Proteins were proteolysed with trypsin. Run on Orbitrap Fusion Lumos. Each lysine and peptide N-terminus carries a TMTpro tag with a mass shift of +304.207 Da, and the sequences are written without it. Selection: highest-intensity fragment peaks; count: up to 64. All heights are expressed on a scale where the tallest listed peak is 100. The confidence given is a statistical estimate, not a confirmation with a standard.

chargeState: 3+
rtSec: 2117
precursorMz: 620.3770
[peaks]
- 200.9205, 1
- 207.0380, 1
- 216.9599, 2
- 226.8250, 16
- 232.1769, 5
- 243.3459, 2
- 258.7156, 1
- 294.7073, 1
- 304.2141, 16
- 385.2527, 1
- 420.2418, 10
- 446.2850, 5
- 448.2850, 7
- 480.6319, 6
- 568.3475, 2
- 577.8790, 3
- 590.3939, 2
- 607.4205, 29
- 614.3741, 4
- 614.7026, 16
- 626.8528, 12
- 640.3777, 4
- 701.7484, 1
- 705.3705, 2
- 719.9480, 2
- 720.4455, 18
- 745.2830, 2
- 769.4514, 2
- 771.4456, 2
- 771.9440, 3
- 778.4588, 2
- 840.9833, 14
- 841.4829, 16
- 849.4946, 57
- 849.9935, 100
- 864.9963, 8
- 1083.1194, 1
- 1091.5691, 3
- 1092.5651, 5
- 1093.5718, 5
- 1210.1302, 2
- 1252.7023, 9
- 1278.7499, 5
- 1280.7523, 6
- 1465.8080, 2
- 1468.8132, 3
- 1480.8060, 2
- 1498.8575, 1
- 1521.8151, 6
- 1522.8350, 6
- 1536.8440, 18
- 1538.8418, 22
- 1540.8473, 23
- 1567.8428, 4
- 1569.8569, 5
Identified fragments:
- y2, 607.4205
- y2++, 304.2141
- y4++, 577.8790
- y7++, 720.4455
- y7+++, 480.6319
- b1, 420.2418
- b4, 705.3705
- b6, 1252.7023
- b6++, 626.8528
- y2-NH3, 590.3939
- parent-H2O+++, 614.3741
- parent-NH3+++, 614.7026
Candidate: DGVEKDKR
Confidence: 75%
Other contenders: something else 25%
Neutral mass: 1858.109 Da